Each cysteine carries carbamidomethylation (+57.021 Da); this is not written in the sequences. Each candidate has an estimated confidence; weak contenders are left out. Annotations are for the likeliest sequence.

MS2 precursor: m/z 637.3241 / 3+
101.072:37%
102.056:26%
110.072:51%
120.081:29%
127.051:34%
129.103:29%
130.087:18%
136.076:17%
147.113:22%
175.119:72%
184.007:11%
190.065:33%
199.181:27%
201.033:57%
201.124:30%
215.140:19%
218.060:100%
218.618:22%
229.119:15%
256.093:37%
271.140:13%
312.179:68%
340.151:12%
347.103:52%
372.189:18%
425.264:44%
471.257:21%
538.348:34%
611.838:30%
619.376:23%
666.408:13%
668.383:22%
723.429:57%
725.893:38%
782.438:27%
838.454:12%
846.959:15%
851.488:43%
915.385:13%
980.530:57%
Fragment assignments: 175.12 is y1 +R; 312.18 is y2 +H; 425.26 is y3 +L; 538.35 is y4 +L; 666.41 is y5 +Q; 723.43 is y6 +G; 851.49 is y7 +Q; 980.53 is y8 +E; 611.84 is y9 2+ +K[+114.0429]; 668.38 is y10 2+ +L; 725.89 is y11 2+ +D; 782.44 is y12 2+ +I; 846.96 is y13 2+ +E; 218.06 is b2 +GC; 347.10 is b3 +E; 190.07 is a2; 201.12 is internal ID-CO; 229.12 is internal ID; 372.19 is internal K[+114.0429]E; 471.26 is internal DLK[+114.0429]; 101.07 is imm. Q; 102.06 is imm. E; 110.07 is imm. H
Sequence: GCEIDLK[+114.0429]EQGQLLHR
Confidence: firm
Calculated monoisotopic mass: 1908.9476 Da
Share of listed intensity explained: 70%
Backbone bonds with an ion: 13 of 14
Source protein: Rho guanine nucleotide exchange factor 40 (ARHGEF40, Q8TER5)
Protein positions: 1261-1275
Taxon: Homo sapiens
Stretches of unproven order: G1-C2

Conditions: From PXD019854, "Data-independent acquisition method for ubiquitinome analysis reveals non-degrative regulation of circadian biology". Taxon: Homo sapiens. Sample conditions: strain: U2OS; material: cells; treatment: MG132 (proteasome inhibitor); dose: 10 µM; time: 4 h; medium: DMEM with 10% fetal bovine serum; extract: diGly (K-ε-GG) antibody enrichment; fraction: pool P1. Enzyme used for proteolysis: trypsin. Instrument: Q Exactive (fragmentation by HCD).